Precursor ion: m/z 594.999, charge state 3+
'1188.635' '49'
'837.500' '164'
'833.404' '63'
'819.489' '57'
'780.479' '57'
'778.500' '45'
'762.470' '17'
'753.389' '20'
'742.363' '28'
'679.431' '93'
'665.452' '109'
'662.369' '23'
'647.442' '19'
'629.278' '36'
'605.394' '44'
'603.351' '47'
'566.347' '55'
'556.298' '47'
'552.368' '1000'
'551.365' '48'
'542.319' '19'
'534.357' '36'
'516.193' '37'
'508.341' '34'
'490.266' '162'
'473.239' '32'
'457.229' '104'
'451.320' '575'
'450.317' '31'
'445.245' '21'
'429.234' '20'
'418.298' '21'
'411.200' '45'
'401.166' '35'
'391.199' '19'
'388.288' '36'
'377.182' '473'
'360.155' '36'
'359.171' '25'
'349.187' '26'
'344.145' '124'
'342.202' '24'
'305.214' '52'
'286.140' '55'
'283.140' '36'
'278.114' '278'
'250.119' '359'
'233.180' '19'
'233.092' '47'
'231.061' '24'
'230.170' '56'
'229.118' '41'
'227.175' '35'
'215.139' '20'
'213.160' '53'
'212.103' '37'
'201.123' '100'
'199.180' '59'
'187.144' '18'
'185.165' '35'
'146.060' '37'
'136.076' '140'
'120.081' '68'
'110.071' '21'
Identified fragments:
451.320  y1
552.368  y2
665.452  y3
780.479  y4
837.500  y5
278.114  b2
377.182  b3
490.266  b4
603.351  b5
833.404  b7
534.357  y2-H2O
647.442  y3-H2O
762.470  y4-H2O
819.489  y5-H2O
359.171  b3-H2O
360.155  b3-NH3
473.239  b4-NH3
250.119  a2
349.187  a3
185.165  internal VL-CO
187.144  internal IT-CO
199.180  internal LI-CO
201.123  internal ID-CO
213.160  internal VL
215.139  internal IT
227.175  internal LI
229.118  internal ID
231.061  internal DD
286.140  internal DIG
342.202  internal LID
344.145  internal IDD
401.166  internal DDIG
457.229  internal LIDD
136.076  Imm-Y
305.214  intact tag
Likeliest peptide: NYVLIDDIGDITK(tmtpro) (0.99)
Chemical formula: C74[13C]7H132N16[15N]2O26; Calculated mass: 1781.9736 Da; Explained intensity: 80%; Backbone bonds with an ion: 10 of 12; From protein: Protein piccolo (Pclo, Q9JKS6); Residues: 3991-4003; Neutral mass: 1781.975 Da

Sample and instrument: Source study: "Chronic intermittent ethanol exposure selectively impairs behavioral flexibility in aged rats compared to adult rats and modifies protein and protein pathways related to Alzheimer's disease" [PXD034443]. Taxon: Rattus norvegicus. The sample: material: hippocampus; time: young adult (8 weeks old at start); tmt mix: ethanol gavage and water gavage rats; fraction: 16. Peptides were generated by digestion with trypsin. The data come from Q Exactive HF.